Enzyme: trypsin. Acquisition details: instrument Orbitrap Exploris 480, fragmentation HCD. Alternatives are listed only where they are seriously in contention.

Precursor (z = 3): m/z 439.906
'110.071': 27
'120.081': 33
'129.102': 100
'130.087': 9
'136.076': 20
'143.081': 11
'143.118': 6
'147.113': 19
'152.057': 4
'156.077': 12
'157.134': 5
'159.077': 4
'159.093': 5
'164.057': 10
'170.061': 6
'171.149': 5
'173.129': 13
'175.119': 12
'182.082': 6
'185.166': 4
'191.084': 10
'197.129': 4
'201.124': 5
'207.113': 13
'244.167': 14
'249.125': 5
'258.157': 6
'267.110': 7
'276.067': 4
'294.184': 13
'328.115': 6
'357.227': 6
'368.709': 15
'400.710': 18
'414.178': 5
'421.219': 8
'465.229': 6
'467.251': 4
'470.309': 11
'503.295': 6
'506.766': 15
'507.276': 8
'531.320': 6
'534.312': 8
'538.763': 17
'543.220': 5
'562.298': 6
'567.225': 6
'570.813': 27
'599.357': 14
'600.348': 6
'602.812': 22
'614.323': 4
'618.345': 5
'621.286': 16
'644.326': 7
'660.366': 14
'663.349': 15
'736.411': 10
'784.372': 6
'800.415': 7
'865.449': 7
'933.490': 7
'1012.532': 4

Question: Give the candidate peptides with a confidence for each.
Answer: IKFEHELVM(ox)R [0.99]

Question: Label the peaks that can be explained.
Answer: immonium H at 110.071, immonium F at 120.081, y1 at 175.119, y2-CH4SO at 258.157, y3-CH4SO at 357.227, y6-CH4SO++ at 368.709, y6++ at 400.710, internal-FEH at 414.178, y3 at 421.219, y7++ at 465.229, y4-CH4SO at 470.309, y8-CH4SO++ at 506.766, y4 at 534.312, y8++ at 538.763, internal-FEHE at 543.220, y9-CH4SO++ at 570.813, y9++ at 602.812, y5 at 663.349, y6-CH4SO at 736.411, y6 at 800.415, y7-CH4SO at 865.449

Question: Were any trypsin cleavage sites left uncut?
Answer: No cut occurred after K2, so the count is 1.